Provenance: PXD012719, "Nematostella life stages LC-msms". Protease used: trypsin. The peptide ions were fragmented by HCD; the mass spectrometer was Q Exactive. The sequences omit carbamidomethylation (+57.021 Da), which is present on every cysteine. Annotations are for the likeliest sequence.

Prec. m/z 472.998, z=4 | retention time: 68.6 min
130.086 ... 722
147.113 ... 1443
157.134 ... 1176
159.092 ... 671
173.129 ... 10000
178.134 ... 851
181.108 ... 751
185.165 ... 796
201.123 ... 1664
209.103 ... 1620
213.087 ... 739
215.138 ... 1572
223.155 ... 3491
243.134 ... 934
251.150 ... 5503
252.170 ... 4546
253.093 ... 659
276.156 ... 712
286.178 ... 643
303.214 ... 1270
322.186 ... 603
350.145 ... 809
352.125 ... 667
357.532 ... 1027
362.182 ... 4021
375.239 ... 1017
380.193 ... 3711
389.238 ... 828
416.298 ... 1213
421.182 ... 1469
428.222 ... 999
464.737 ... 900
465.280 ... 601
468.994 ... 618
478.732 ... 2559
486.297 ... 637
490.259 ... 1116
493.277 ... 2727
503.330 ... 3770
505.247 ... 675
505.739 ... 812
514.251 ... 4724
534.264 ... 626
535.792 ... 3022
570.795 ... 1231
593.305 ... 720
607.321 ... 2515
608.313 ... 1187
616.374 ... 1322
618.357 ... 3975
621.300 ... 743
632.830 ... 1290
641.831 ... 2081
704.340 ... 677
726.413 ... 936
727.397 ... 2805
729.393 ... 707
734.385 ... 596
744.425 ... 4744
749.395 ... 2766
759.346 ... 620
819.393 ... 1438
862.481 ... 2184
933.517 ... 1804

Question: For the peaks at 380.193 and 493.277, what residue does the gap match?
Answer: Measured gap 113.084 versus residue mass 113.084: a match to leucine or isoleucine (L/I).

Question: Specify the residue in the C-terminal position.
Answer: Lysine, written K.

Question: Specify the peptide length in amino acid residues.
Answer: Its length is 16 residues.

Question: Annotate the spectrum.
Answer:
- y1, 147.113
- y2, 303.214
- y3, 416.298
- y4, 503.330
- y4^2, 252.170
- y5, 618.357
- y6, 749.395
- y7, 862.481
- y8, 933.517
- y9^2, 535.792
- y9^3, 357.532
- y10^2, 593.305
- y11^2, 641.831
- y11^3, 428.222
- b2, 251.150
- b3, 380.193
- b4, 493.277
- b5, 607.321
- b7, 819.393
- b8^2, 478.732
- b9^2, 514.251
- b10^2, 570.795
- y1-17, 130.086
- y11-18^2, 632.830
- b3-18, 362.182
- b9-18^2, 505.247
- b9-17^2, 505.739
- a2, 223.155
- a4, 465.280
- SL-28 internal, 173.129
- HA-28 internal, 181.108
- SL internal, 201.123
- HA internal, 209.103
- PD internal, 213.087
- LE-28 internal, 215.138
- LE internal, 243.134
- DH internal, 253.093
- HAI internal, 322.186
- PDH internal, 350.145
- PDHA internal, 421.182
- PDHAI internal, 534.264

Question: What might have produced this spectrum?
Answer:
#1 HLEINPDHAIMDSLRK [0.99]

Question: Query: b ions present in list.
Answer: b2, b3, b4, b5, b7, b8, b9 and b10.

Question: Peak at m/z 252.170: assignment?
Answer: Ion: y4^2. m/z: 252.170. Corresponds to the last 4 residues (SLRK), charge 2+.